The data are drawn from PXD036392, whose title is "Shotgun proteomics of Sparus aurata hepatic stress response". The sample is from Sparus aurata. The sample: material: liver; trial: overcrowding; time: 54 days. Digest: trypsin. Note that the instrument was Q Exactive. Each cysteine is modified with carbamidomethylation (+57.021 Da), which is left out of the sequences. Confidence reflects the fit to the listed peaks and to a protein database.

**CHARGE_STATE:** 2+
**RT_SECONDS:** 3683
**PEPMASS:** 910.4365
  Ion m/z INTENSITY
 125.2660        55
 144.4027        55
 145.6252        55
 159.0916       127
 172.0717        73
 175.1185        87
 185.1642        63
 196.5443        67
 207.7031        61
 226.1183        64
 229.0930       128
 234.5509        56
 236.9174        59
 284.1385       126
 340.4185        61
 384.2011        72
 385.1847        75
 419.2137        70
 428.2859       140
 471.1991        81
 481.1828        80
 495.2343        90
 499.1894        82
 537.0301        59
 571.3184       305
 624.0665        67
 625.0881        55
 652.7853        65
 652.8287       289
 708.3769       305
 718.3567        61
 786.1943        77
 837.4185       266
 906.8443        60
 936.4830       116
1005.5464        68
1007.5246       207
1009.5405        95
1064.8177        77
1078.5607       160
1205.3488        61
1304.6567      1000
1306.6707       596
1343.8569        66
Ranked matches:
- GGNWTPEAAVEHPEAVR	99%
Mods: none; Chemical formula: C79H118N24O26; Mass error: -3.5 ppm
Assigned peaks: y12 (1304.6567), y5 (571.3184), y6 (708.3769), y12 2+ (652.8287), y7 (837.4185), y9 (1007.5246), y10 (1078.5607), b3 (229.0930), imm. W (159.0916), y8 (936.4830), y1 (175.1185), b5-NH3 (499.1894), WTP internal (385.1847), GN internal (172.0717)